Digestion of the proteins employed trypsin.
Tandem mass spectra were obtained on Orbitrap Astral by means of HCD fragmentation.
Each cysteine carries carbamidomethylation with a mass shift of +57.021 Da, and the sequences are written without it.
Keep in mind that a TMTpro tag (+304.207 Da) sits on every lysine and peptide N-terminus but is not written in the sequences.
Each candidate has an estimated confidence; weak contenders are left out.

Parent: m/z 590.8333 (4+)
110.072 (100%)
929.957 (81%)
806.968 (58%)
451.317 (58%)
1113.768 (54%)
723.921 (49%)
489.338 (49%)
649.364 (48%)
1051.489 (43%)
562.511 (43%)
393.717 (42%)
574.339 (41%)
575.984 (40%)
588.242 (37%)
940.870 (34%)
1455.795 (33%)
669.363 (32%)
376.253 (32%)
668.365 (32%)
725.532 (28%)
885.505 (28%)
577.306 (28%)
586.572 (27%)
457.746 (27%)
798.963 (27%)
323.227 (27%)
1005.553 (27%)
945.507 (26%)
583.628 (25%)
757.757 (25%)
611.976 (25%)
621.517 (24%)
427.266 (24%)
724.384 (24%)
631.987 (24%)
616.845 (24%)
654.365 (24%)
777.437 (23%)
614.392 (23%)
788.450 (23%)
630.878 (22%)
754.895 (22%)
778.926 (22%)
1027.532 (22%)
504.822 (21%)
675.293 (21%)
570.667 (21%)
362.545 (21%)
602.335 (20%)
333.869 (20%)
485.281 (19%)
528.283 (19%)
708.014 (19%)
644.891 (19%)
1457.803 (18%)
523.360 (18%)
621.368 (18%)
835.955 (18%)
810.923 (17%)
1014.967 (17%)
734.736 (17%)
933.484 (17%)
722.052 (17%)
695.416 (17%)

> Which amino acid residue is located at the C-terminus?
Residue: lysine (K).

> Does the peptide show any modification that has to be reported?
Modifications to report: none.

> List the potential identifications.
ALCHQWLRPDLNTK
P(correct): 99%
Close rivals: none found

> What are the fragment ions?
110.07 imm. H
451.32 y1
723.92 y9++
489.34 b2
649.36 b3
393.72 b4++
574.34 y7++
376.25 b1
586.57 prec-NH3++++
457.75 b5++
630.88 y8++
621.37 a3

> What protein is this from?
Zinc finger protein with KRAB and SCAN domains 8 (ZKSCAN8, Q15776), residues 74 to 87.

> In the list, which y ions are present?
y1, y7, y8 and y9.

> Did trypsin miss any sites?
Missed cleavages: none.